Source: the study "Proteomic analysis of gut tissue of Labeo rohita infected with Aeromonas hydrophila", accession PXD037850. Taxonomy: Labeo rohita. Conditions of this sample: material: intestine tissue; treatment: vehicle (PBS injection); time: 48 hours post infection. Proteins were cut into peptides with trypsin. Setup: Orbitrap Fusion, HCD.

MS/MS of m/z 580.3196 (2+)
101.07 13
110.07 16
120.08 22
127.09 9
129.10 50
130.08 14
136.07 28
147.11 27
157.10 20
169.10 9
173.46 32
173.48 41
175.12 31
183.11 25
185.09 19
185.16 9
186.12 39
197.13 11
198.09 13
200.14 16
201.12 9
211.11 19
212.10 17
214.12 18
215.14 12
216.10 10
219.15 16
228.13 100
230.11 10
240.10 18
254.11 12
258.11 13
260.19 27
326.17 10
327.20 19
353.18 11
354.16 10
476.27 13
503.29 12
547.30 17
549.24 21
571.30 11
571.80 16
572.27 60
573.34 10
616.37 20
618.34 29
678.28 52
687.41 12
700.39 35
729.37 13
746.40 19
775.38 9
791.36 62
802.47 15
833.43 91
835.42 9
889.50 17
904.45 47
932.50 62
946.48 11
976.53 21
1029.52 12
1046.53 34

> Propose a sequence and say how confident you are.
INVSQAATDLK (0.99)

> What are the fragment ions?
101.07 Q immonium, 129.10 y1-H2O, 130.08 y1-NH3, 147.11 y1, 200.14 a2, 211.11 b2-NH3, 228.13 b2, 260.19 y2, 327.20 b3, 476.27 y4, 547.30 y5, 571.80 prec-NH3++, 618.34 y6, 729.37 y7-NH3, 746.40 y7, 833.43 y8, 932.50 y9, 1029.52 y10-NH3, 1046.53 y10